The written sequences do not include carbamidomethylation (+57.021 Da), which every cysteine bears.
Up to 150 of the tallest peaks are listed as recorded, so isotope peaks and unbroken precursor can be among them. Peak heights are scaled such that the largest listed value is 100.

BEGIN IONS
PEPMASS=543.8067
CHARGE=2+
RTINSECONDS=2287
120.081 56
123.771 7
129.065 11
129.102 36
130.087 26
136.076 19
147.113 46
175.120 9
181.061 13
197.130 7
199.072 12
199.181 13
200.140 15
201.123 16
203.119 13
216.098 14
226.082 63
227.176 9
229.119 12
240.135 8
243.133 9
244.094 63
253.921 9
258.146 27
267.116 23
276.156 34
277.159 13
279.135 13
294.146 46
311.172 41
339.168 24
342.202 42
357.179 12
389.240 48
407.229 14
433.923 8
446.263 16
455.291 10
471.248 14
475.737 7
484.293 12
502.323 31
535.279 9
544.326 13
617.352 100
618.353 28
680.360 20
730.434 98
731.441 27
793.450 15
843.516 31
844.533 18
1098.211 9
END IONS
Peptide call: ENILDILEK
Probability correct: 99%
Alternative assignments: nothing close
Elemental formula: C48H83N11O17
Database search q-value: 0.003
Order taken from the database: E1-N2
Assigned peaks: {"147.113": "y1", "276.156": "y2", "389.240": "y3", "502.323": "y4", "617.352": "y5", "730.434": "y6", "843.516": "y7", "244.094": "b2", "357.179": "b3", "129.102": "y1-H2O", "130.087": "y1-NH3", "258.146": "y2-H2O", "226.082": "b2-H2O", "339.168": "b3-H2O", "680.360": "b6-H2O", "793.450": "b7-H2O", "216.098": "a2", "199.181": "int. IL-CO", "201.123": "int. LD-CO", "227.176": "int. IL", "229.119": "int. LD", "243.133": "int. LE", "342.202": "int. ILD", "455.291": "int. ILDI", "471.248": "int. DILE", "277.159": "y2 isotope", "618.353": "y5 isotope", "731.441": "y6 isotope"}

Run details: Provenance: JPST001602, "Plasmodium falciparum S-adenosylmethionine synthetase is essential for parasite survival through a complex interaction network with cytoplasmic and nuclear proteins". Sample details: organism: Plasmodium falciparum; strain: NF54; extract: streptavidin pull-down of biotinylated proteins; method: nanoLC-MS/MS Orbitrap Exploris 480 DDA positive mode. Protein digestion was performed with trypsin. These are HCD spectra.